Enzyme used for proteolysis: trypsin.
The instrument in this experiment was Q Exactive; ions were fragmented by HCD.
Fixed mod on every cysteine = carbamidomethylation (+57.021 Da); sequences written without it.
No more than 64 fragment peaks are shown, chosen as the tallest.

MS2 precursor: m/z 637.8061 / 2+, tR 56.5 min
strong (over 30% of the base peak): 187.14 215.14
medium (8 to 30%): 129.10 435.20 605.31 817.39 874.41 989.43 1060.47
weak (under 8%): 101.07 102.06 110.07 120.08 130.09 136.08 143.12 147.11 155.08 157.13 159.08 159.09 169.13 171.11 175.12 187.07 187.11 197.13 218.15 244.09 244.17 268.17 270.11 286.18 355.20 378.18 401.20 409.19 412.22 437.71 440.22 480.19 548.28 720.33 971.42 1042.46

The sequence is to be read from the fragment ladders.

The precursor sits at m/z 637.8061 with charge 2+, so the neutral mass is 1273.598 Da.

Reading the y ions from the C-terminus, with water plus a proton (19.018) as the start:
y1 147.11: +128.09 = K
y2 218.15: +71.04 = A
y3 378.18: +160.03 = C(+57.02)
y4 435.20: +57.02 = G
y5 548.28: +113.08 = L/I
y6 605.31: +57.03 = G
y7 720.33: +115.02 = maybe D
y8 817.39: +97.06 = P
y9 874.41: +57.02 = G
y10 989.43: +115.02 = D
y11 1060.47: +71.04 = A
Taking the last y ion from MH+ leaves 214.13 = possibly L/I + T (order not shown)

The b series is read from the N-terminus and starts from a proton (1.007):
b2 215.14: +214.13 = possibly L/I + T (order not shown)
b3 286.18: +71.04 = A
b4 401.20: +115.02 = D

What the steps support is [214.13 Da]ADGP[115.02 Da]GLGCAK; they leave the rest open. Leu and Ile weigh the same, so both are written L.

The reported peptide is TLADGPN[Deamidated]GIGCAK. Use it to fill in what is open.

214.13: TL, 214.132 by calculation
115.02: N[Deamidated], 115.027 by calculation
Peptide mass: 1273.597 Da (calculated).

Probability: 99%
Ions assigned: y1-H2O = 129.10, y1-NH3 = 130.09, internal-GI-CO = 143.12, y1 = 147.11, internal-GP = 155.08, internal-AD-CO = 159.08, internal-GI = 171.11, internal-AD = 187.07, a2 = 187.14, b2-H2O = 197.13, b2 = 215.14, y2 = 218.15, internal-ADG = 244.09, b3-H2O = 268.17, internal-DGP = 270.11, b3 = 286.18, y3 = 378.18, b4 = 401.20, y8++ = 409.19, y4 = 435.20, y9++ = 437.71, b5-H2O = 440.22, y5 = 548.28, y6 = 605.31, y7 = 720.33, y8 = 817.39, y9 = 874.41, y10-H2O = 971.42, y10 = 989.43, y11-H2O = 1042.46, y11 = 1060.47